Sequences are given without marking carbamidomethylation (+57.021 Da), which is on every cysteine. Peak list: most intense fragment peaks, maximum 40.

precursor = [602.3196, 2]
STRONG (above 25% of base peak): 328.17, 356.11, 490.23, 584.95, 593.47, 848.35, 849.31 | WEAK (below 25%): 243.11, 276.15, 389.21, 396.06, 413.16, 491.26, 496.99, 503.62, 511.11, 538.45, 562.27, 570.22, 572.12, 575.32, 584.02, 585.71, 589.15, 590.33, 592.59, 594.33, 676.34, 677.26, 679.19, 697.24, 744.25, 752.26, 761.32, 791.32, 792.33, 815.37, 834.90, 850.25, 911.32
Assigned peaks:
276.15 → y2
389.21 → y3
490.23 → y4
676.34 → y6
791.32 → y7
848.35 → y8
538.45 → y10²⁺
243.11 → b3
356.11 → b4
413.16 → b5
815.37 → b9
511.11 → b6-NH3
697.24 → b8-NH3
911.32 → b10-NH3
328.17 → a4
396.06 → b5-NH3 or y7²⁺
593.47 → prec-H2O²⁺
491.26 → y4 M+1
677.26 → y6 M+1
792.33 → y7 M+1
849.31 → y8 M+1
Sequences that fit: {"AGNLGDSVTITR": 0.99}
Modified residues: none | Molecular formula: C49H86N16O19 | Precursor mass error: -0.7 ppm | Explained intensity: 64% | Bonds covered: 8 of 11 | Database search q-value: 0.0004 | Measured neutral mass: 1202.625 Da

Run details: Proteolytic enzyme: trypsin. How were the ions fragmented? By CID. Expect fragment mass errors of up to 0.5 m/z.